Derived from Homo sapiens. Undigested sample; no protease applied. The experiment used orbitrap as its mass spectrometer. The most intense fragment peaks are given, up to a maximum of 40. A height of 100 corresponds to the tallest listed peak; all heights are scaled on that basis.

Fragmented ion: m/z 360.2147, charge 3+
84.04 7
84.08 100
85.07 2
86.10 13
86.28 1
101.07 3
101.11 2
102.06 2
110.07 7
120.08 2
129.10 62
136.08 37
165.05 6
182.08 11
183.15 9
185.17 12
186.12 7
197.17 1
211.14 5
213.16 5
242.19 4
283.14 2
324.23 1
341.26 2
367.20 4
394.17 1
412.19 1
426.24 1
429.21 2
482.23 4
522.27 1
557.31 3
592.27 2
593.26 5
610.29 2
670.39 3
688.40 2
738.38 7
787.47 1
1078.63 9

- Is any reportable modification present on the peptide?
  No reportable modification.

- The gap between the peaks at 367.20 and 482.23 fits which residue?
  The difference is 115.03, which corresponds to aspartate (D), residue mass 115.03.

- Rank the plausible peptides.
  KVLKQDGKY
Chance of being right: 99%

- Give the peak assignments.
  84.08 [imm K-NH3], 86.10 [imm L/I], 101.07 [imm Q], 101.11 [a1], 136.08 [imm Y], 182.08 [y1], 211.14 [b2-NH3], 324.23 [b3-NH3], 341.26 [b3], 367.20 [y3], 426.24 [y7(2+)], 429.21 [internal KQDG], 482.23 [y4], 592.27 [y5-H2O], 593.26 [y5-NH3], 610.29 [y5], 738.38 [y6], 1078.63 [p]

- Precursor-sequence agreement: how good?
  The deviation from the calculated m/z of 360.2134 is +3.7 ppm.

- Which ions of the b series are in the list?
  b3.